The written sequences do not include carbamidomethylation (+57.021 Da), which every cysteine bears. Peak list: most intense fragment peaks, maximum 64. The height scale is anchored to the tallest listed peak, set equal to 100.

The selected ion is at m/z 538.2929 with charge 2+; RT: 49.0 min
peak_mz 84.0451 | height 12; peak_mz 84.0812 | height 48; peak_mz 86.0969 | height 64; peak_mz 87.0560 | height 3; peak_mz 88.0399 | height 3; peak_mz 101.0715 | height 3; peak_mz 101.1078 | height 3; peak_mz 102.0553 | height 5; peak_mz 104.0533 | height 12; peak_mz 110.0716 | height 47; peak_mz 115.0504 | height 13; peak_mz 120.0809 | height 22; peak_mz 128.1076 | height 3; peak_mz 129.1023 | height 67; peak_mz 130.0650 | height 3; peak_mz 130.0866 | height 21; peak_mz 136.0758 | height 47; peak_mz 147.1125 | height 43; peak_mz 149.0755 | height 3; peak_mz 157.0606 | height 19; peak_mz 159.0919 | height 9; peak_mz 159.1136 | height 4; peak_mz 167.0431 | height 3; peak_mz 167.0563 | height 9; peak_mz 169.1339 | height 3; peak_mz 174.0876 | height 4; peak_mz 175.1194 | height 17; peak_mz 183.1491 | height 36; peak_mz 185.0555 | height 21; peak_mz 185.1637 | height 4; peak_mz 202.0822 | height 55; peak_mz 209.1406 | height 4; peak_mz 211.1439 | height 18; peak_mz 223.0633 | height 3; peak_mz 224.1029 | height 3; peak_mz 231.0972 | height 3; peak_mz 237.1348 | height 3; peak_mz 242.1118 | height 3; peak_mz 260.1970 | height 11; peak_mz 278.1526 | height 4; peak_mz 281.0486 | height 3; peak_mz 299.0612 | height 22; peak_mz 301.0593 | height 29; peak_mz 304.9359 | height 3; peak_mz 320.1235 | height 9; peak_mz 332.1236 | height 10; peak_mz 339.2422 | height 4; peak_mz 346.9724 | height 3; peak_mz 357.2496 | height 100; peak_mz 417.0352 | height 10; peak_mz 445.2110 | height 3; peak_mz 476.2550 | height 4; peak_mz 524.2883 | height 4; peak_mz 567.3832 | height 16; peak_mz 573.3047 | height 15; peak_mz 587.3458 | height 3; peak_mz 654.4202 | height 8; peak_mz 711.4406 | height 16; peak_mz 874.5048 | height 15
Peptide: SNYGSPIPLK - 99%
PTMs: none
Precursor error: +0.3 ppm
Explained intensity: 64%
Cleavages seen: 7 of 9
From protein: Proteasome subunit alpha type (DPMN_084568, A0A9D3YB09)
Protein positions: 101-110
Species: Dreissena polymorpha
Interpreted peaks:
peak_mz 84.0451 | height 12 | id n/a; peak_mz 84.0812 | height 48 | id K-NH3 immonium; peak_mz 86.0969 | height 64 | id L/I immonium; peak_mz 87.0560 | height 3 | id N immonium; peak_mz 88.0399 | height 3 | id n/a; peak_mz 101.0715 | height 3 | id n/a; peak_mz 101.1078 | height 3 | id K immonium; peak_mz 102.0553 | height 5 | id n/a; peak_mz 104.0533 | height 12 | id n/a; peak_mz 110.0716 | height 47 | id n/a; peak_mz 115.0504 | height 13 | id n/a; peak_mz 120.0809 | height 22 | id n/a; peak_mz 128.1076 | height 3 | id n/a; peak_mz 129.1023 | height 67 | id y1-H2O+; peak_mz 130.0650 | height 3 | id n/a; peak_mz 130.0866 | height 21 | id y1-NH3+; peak_mz 136.0758 | height 47 | id Y immonium; peak_mz 147.1125 | height 43 | id y1+; peak_mz 149.0755 | height 3 | id n/a; peak_mz 157.0606 | height 19 | id n/a; peak_mz 159.0919 | height 9 | id n/a; peak_mz 159.1136 | height 4 | id n/a; peak_mz 167.0431 | height 3 | id n/a; peak_mz 167.0563 | height 9 | id n/a; peak_mz 169.1339 | height 3 | id n/a; peak_mz 174.0876 | height 4 | id a2+; peak_mz 175.1194 | height 17 | id n/a; peak_mz 183.1491 | height 36 | id internal PI-CO; peak_mz 185.0555 | height 21 | id b2-NH3+; peak_mz 185.1637 | height 4 | id n/a; peak_mz 202.0822 | height 55 | id b2+; peak_mz 209.1406 | height 4 | id n/a; peak_mz 211.1439 | height 18 | id internal PI; peak_mz 223.0633 | height 3 | id n/a; peak_mz 224.1029 | height 3 | id internal GSP-H2O; peak_mz 231.0972 | height 3 | id n/a; peak_mz 237.1348 | height 3 | id n/a; peak_mz 242.1118 | height 3 | id internal GSP; peak_mz 260.1970 | height 11 | id y2+; peak_mz 278.1526 | height 4 | id n/a; peak_mz 281.0486 | height 3 | id n/a; peak_mz 299.0612 | height 22 | id n/a; peak_mz 301.0593 | height 29 | id n/a; peak_mz 304.9359 | height 3 | id n/a; peak_mz 320.1235 | height 9 | id n/a; peak_mz 332.1236 | height 10 | id n/a; peak_mz 339.2422 | height 4 | id n/a; peak_mz 346.9724 | height 3 | id n/a; peak_mz 357.2496 | height 100 | id y3+; peak_mz 417.0352 | height 10 | id n/a; peak_mz 445.2110 | height 3 | id n/a; peak_mz 476.2550 | height 4 | id n/a; peak_mz 524.2883 | height 4 | id n/a; peak_mz 567.3832 | height 16 | id y5+; peak_mz 573.3047 | height 15 | id n/a; peak_mz 587.3458 | height 3 | id n/a; peak_mz 654.4202 | height 8 | id y6+; peak_mz 711.4406 | height 16 | id y7+; peak_mz 874.5048 | height 15 | id y8+

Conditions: The sample originates from Dreissena polymorpha. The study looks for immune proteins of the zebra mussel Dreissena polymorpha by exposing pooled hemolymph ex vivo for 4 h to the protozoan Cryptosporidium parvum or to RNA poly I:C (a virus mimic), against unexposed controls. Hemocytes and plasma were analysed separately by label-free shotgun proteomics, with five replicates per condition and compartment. Digestion enzyme: trypsin. Run on Q Exactive HF.